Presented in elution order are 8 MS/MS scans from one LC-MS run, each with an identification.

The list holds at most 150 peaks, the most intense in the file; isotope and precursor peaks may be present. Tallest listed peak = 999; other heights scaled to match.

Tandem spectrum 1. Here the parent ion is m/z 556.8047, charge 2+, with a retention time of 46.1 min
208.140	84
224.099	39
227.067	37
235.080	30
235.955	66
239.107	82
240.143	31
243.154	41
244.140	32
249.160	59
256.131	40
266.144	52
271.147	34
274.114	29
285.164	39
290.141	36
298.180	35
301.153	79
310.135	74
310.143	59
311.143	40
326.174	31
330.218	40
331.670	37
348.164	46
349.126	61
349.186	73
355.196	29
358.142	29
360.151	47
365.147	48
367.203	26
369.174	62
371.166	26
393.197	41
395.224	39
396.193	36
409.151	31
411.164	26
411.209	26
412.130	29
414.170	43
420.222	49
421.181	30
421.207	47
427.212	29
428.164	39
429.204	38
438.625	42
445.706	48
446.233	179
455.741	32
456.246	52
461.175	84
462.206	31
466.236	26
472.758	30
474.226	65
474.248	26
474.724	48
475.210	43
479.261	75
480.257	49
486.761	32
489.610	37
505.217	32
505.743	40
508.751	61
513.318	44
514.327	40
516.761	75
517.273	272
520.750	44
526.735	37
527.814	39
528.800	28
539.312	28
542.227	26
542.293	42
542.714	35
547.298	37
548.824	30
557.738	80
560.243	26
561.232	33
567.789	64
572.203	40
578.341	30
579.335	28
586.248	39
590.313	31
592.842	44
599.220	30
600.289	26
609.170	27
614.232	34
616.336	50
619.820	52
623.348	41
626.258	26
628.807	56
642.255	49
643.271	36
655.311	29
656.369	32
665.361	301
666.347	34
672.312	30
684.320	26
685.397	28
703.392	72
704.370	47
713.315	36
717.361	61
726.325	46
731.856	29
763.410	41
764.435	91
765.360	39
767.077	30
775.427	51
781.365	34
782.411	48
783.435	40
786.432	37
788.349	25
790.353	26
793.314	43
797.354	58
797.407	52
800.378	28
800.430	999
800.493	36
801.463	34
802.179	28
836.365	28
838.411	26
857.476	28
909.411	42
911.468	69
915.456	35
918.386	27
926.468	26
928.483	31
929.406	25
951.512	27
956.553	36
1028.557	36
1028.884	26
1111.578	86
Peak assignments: y2 +DR at 290.141 | y4 +VG at 446.233 | y5 +A at 517.273 | y6 +V at 616.336 | y8 +PS at 800.430 | y9 +Q at 928.483 | y4-NH3 at 429.204 | y8-H2O at 782.411 | y9-NH3 at 911.468 | y9-H2O²⁺ at 455.741 | b5-H2O at 479.261 | int PSVA at 355.196
Peptide call: LAQPSVAVGDR
Confidence: very strong
PTMs: none | Mass error: -3.3 ppm | Matched intensity: 24% | Bond coverage: 6 of 10 | Precursor neutral mass: 1111.595 Da | Stretches of unproven order: L1-A2, P4-S5, V8-G9, D10-R11

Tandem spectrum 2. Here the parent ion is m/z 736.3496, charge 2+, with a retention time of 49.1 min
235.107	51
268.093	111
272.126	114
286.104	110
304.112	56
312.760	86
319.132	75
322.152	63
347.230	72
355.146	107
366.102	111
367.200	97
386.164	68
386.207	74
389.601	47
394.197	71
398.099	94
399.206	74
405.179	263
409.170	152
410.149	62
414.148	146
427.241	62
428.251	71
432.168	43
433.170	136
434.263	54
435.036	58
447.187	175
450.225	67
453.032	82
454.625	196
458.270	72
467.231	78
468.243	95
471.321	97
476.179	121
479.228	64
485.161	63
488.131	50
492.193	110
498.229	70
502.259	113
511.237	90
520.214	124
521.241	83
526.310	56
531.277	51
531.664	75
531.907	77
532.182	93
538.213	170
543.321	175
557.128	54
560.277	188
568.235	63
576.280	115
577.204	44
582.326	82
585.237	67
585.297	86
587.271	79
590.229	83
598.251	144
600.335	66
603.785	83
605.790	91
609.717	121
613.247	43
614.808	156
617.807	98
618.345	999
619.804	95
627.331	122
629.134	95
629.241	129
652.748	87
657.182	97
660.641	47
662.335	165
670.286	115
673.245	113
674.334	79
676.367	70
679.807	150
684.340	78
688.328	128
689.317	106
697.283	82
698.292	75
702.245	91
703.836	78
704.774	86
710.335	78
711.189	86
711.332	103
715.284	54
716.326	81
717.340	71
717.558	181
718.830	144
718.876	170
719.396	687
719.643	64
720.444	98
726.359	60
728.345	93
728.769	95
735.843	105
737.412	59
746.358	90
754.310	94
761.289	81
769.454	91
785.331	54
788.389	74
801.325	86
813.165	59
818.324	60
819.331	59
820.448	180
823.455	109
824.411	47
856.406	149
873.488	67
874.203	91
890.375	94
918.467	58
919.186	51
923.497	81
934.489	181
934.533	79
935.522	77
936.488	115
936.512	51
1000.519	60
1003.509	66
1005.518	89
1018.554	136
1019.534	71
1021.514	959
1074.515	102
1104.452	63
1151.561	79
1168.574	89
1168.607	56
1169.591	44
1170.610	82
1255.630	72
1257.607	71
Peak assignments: y3 +ISK at 347.230 | y4 +S at 434.263 | y6 +PS at 618.345 | y7 +T at 719.396 | y8 +T at 820.448 | y9 +N at 934.489 | y10 +S at 1021.514 | y11 +F at 1168.574 | y12 +S at 1255.630 | b3 +DTS at 304.112 | b5 +FS at 538.213 | y6-H2O at 600.335 | y10-H2O at 1003.509 | y10-H2O²⁺ at 502.259 | y11-NH3 at 1151.561 | y11-NH3²⁺ at 576.280 | y12-NH3²⁺ at 619.804 | b3-H2O at 286.104 | b4-H2O at 433.170 | b5-H2O at 520.214 | int PSS at 272.126
Peptide call: DTSFSNTTPSSISK
Confidence: very strong
PTMs: none | Mass error: +0.6 ppm | Matched intensity: 28% | Bond coverage: 9 of 13 | Precursor neutral mass: 1470.685 Da | Stretches of unproven order: D1-T2, P9-S10, I12-K14

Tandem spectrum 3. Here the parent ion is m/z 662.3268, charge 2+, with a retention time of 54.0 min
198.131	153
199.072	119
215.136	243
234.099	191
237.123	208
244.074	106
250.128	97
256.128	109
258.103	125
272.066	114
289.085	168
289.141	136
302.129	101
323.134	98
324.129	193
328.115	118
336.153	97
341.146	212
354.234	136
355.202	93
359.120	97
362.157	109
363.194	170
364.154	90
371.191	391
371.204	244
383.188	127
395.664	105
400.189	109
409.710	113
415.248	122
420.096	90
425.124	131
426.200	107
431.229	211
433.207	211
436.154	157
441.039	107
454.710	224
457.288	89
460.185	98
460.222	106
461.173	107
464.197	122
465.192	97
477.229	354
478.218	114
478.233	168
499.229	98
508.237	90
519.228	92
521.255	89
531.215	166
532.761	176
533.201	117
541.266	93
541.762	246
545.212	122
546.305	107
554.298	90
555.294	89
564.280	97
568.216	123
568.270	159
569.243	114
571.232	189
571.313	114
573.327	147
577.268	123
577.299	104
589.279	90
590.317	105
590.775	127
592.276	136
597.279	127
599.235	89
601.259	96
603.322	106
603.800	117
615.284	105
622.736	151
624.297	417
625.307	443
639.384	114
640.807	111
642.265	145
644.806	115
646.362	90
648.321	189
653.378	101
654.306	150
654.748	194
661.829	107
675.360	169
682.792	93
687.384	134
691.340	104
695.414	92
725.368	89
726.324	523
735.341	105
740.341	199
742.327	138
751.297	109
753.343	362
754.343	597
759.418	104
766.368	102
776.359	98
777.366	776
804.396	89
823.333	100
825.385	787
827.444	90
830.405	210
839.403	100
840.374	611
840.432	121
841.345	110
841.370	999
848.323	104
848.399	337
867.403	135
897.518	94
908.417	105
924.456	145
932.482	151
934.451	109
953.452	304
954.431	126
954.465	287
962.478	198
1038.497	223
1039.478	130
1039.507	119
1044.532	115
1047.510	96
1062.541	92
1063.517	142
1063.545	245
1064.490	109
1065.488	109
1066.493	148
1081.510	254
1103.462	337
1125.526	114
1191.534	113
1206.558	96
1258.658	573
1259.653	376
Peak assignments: y3 +SEK at 363.194 | y4 +N at 477.229 | y5 +F at 624.297 | y6 +E at 753.343 | y7 +S at 840.374 | y8 +L at 953.452 | y9 +Q at 1081.510 | y9²⁺ at 541.266 | b3 +LEQ at 371.191 | b5 +LS at 571.313 | y6-H2O at 735.341 | y7-NH3 at 823.333 | y9-H2O at 1063.517 | y9-NH3 at 1064.490 | y10-NH3²⁺ at 597.279 | b7-NH3 at 830.405 | a2 at 215.136 | y4 isotope at 478.233 | y9-NH3 isotope at 1065.488
Peptide call: LEQLSEFNSEK
Confidence: very strong
PTMs: none | Mass error: +2.7 ppm | Matched intensity: 17% | Bond coverage: 7 of 10 | Precursor neutral mass: 1322.639 Da | Stretches of unproven order: L1-E2, S9-K11

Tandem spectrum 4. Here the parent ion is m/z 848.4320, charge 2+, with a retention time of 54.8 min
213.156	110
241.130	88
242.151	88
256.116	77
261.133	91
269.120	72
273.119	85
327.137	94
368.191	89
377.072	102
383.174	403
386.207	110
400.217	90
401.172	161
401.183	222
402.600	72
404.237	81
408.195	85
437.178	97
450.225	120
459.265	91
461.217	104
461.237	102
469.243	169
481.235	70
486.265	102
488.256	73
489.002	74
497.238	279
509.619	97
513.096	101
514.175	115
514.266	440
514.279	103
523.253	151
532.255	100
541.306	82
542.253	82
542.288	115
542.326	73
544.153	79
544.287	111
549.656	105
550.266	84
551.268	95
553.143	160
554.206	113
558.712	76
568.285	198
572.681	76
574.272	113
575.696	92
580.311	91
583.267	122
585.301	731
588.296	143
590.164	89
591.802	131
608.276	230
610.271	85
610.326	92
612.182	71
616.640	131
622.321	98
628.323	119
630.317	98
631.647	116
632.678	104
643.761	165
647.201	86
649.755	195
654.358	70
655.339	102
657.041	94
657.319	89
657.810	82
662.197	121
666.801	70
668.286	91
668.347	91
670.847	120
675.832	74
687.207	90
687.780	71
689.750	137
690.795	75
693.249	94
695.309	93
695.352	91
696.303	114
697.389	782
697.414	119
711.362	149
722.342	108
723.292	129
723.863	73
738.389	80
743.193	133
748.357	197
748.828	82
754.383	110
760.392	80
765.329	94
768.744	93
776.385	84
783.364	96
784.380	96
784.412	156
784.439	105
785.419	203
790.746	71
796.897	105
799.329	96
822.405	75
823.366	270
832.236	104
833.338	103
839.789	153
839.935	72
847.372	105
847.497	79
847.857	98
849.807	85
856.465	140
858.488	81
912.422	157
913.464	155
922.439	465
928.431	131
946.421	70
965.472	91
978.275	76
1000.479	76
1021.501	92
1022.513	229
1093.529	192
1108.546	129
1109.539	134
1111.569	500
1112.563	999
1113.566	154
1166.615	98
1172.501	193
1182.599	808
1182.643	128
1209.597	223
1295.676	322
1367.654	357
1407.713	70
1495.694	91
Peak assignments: y6 at 697.389 | y7 +S at 784.412 | y8 +E at 913.464 | y10 +PT at 1111.569 | y11 +A at 1182.599 | y11²⁺ at 591.802 | y12 +L at 1295.676 | b3 +NAS at 273.119 | b4 +Q at 401.183 | b5 +L at 514.266 | b6 +A at 585.301 | y4-NH3 at 486.265 | b4-H2O at 383.174 | b5-NH3 at 497.238 | b6-NH3 at 568.285 | p-NH3²⁺ at 839.935 | int ASQL at 400.217
Peptide call: NASQLAPTESPPEINK
Confidence: strong
PTMs: none | Mass error: +1.1 ppm | Matched intensity: 26% | Bond coverage: 7 of 15 | Precursor neutral mass: 1694.849 Da | Stretches of unproven order: N1-S3, P7-T8, P11-K16

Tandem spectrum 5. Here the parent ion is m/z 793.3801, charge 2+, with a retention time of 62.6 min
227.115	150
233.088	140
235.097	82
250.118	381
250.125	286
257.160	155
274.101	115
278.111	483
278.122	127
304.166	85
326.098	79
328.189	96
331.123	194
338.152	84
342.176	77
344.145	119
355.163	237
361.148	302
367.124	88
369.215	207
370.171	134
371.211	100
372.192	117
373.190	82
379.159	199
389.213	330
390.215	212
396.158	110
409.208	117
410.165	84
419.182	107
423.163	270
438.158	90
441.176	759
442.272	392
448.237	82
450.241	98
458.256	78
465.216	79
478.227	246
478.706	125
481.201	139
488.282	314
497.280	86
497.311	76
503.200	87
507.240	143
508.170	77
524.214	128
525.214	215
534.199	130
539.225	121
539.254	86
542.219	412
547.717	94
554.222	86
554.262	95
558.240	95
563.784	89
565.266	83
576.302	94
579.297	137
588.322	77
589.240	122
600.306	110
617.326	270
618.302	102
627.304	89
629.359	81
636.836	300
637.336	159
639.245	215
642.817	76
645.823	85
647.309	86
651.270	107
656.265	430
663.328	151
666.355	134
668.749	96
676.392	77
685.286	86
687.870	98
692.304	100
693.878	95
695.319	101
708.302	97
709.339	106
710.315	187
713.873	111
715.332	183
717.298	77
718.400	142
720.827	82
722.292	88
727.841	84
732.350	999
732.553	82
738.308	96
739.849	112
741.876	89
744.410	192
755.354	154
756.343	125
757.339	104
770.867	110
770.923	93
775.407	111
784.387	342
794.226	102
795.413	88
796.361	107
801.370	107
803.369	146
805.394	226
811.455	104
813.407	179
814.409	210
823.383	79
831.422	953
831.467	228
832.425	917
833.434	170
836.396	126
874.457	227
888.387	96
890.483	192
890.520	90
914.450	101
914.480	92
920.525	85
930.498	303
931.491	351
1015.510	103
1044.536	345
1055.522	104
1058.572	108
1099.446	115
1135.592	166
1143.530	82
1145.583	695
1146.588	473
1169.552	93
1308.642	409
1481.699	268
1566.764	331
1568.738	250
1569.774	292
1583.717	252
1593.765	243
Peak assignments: y3 +NQK at 389.213 | y4 +V at 488.282 | y5 +E at 617.326 | y6 +D at 732.350 | y7 +V at 831.422 | y8 +V at 930.498 | y9 +N at 1044.536 | y10 +T at 1145.583 | y11 +Y at 1308.642 | b2 +NY at 278.111 | b3 +Y at 441.176 | b4 +T at 542.219 | b5 +N at 656.265 | y2-H2O at 257.160 | y3-NH3 at 372.192 | y5-NH3 at 600.306 | y6-NH3 at 715.332 | y7-H2O at 813.407 | y11-H2O²⁺ at 645.823 | y12-NH3²⁺ at 727.841 | b3-H2O at 423.163 | b4-H2O at 524.214 | b5-NH3 at 639.245 | b6-NH3 at 738.308 | b7-H2O at 836.396 | a2 at 250.118 | int VNQ at 342.176 | int VDE at 344.145 | int YTN-H2O at 361.148 | int YTN at 379.159 | int YTNV at 478.227 | y7 isotope at 832.425 | y7 2nd isotope at 833.434 | y10 isotope at 1146.588
Peptide call: NYYTNVVDEVNQK
Confidence: very strong
PTMs: none | Mass error: +2.3 ppm | Matched intensity: 42% | Bond coverage: 9 of 12 | Precursor neutral mass: 1584.746 Da | Stretches of unproven order: N1-Y2, N11-K13

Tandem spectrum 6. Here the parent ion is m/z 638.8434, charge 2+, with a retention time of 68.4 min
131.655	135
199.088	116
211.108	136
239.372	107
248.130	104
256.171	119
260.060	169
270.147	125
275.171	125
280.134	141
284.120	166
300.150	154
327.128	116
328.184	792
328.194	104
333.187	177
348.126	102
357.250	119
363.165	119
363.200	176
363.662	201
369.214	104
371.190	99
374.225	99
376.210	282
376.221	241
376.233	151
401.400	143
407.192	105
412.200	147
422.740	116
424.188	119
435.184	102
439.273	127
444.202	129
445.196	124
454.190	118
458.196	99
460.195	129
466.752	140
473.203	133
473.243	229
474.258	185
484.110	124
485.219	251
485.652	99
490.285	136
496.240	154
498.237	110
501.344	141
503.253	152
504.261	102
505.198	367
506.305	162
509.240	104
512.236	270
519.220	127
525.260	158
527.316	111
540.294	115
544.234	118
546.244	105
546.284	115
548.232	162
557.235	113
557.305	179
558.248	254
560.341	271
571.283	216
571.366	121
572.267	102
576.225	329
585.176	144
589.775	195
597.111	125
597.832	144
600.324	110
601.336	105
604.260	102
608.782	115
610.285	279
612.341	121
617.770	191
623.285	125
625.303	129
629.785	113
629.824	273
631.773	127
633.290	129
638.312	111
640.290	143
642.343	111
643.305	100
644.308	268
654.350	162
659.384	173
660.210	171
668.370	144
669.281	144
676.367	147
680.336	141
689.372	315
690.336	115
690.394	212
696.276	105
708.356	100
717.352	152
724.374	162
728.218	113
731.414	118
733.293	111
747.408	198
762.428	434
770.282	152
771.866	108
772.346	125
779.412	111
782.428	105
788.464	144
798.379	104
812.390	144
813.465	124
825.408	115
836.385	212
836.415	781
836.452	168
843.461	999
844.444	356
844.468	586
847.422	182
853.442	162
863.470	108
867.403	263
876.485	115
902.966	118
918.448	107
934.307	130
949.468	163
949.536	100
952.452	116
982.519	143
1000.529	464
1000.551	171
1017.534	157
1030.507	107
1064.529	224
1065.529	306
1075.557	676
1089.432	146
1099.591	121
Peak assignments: y2 +QK at 275.171 | y3 +T at 376.221 | y5 +AL at 560.341 | y6 +E at 689.372 | y7 +M(+15.99) at 836.415 | y9 +DI at 1064.529 | b3 +LVD at 328.184 | b6 +IM(+15.99)E at 717.352 | y9-CH4SO at 1000.529 | y10-CH4SO at 1099.591
Peptide call: LVDIM(+15.99)EALTQK
Confidence: strong
PTMs: oxidation on M5 | Mass error: -1.7 ppm | Matched intensity: 13% | Bond coverage: 7 of 10 | Precursor neutral mass: 1275.672 Da | Stretches of unproven order: L1-V2, A7-L8, Q10-K11

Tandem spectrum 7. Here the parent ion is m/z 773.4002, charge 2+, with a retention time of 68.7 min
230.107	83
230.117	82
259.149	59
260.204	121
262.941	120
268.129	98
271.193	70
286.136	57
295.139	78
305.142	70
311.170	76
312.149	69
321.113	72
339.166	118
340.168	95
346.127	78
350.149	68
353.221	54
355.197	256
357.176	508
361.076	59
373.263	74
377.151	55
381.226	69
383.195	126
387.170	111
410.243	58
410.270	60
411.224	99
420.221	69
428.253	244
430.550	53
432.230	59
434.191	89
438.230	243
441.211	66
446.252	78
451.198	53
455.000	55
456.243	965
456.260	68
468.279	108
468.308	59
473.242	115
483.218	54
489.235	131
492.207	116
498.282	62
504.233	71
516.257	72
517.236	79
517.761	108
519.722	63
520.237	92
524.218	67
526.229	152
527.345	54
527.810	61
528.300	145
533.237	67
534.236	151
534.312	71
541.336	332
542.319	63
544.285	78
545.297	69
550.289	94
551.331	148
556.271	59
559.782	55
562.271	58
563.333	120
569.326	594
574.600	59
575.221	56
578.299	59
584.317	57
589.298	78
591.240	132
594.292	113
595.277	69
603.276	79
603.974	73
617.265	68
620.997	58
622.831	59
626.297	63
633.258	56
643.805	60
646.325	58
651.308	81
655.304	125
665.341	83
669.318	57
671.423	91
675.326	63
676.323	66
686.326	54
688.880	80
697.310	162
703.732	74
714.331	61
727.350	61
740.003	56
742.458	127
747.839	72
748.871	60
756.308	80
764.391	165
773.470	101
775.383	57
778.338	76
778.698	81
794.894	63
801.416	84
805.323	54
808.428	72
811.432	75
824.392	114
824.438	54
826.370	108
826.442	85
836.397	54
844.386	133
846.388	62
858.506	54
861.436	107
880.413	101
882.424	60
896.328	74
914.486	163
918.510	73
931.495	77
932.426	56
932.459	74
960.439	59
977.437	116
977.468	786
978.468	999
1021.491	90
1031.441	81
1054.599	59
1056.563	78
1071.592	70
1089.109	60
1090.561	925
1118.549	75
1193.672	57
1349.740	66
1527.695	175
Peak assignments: y4 at 533.237 | y5 +I at 646.325 | y7 +YA at 880.413 | y8 +P at 977.468 | y8²⁺ at 489.235 | y9 +L at 1090.561 | b3 +TPS at 286.136 | b4 +A at 357.176 | b5 +V at 456.243 | b6 +L at 569.326 | y8-NH3 at 960.439 | y12-H2O²⁺ at 665.341 | b3-H2O at 268.129 | b4-H2O at 339.166 | b5-H2O at 438.230 | b8-H2O at 811.432 | a6 at 541.336 | p-H2O²⁺ at 764.391 | int PSAV at 355.197 | int PSAVL at 468.279
Peptide call: TPSAVLPYAIENDR
Confidence: strong
PTMs: none | Mass error: +1.5 ppm | Matched intensity: 33% | Bond coverage: 7 of 13 | Precursor neutral mass: 1544.786 Da | Stretches of unproven order: T1-S3, Y8-A9, E11-R14

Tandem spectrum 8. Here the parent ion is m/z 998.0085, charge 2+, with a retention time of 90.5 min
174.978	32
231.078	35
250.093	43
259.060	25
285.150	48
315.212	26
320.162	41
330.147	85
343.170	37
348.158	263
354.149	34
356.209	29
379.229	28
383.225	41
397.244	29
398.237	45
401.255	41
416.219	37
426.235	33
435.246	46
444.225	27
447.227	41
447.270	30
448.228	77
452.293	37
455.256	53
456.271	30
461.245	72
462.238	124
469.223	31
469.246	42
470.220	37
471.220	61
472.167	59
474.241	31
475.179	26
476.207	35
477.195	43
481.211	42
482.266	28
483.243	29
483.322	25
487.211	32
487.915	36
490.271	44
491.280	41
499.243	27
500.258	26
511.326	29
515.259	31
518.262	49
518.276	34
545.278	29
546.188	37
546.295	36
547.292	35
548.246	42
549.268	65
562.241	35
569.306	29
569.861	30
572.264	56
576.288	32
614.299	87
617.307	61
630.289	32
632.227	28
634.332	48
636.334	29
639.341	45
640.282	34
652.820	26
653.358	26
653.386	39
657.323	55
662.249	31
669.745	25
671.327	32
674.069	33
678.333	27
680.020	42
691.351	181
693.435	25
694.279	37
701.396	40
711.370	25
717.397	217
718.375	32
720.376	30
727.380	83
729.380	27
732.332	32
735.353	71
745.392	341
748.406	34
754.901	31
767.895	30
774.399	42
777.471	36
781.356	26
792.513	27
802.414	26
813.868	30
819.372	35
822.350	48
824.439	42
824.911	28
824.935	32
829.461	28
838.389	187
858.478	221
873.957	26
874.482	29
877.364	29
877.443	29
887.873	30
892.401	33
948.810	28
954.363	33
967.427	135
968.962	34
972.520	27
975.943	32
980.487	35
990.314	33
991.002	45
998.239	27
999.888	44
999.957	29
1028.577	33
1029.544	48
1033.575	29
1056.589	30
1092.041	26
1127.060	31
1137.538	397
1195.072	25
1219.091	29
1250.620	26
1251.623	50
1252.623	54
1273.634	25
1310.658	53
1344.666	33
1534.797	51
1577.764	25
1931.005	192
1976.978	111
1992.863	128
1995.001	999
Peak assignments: y3 +WSR at 448.228 | y5 +SV at 634.332 | y6 +G at 691.351 | y7 +M(+15.99) at 838.389 | y8 +E at 967.427 | y10 +GL at 1137.538 | y11 +I at 1250.620 | y15 at 1534.797 | y15²⁺ at 767.895 | y16²⁺ +L at 824.439 | y17²⁺ +V at 873.957 | b3 +M(+15.99)TV at 348.158 | b4 +L at 461.245 | b5 +G at 518.262 | b8 +GGI at 745.392 | b9 +I at 858.478 | b11 +GL at 1028.577 | y5-NH3 at 617.307 | b2-H2O at 231.078 | b3-H2O at 330.147 | b4-CH4SO at 397.244 | b5-H2O at 500.258 | b7-H2O at 614.299 | b8-H2O at 727.380 | a3 at 320.162 | a5 at 490.271 | a8 at 717.397 | p at 1995.001 | y16²⁺ isotope at 824.935
Peptide call: M(+15.99)TVLGGGIIGLEM(+15.99)GSVWSR
Confidence: very strong
PTMs: oxidation on M1 and oxidation on M13 | Mass error: +3.0 ppm | Matched intensity: 46% | Bond coverage: 11 of 18 | Precursor neutral mass: 1994.002 Da | Stretches of unproven order: M1-T2, G6-I8, G10-L11, S15-V16, W17-R19

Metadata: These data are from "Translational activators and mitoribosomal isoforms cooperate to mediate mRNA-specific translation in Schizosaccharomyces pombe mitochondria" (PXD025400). Taxon: Schizosaccharomyces pombe 927. Sample details: material: mitochondria; extract: anti-cMyc immunoprecipitate. Proteolysis was carried out with trypsin. MS instrument: timsTOF Pro.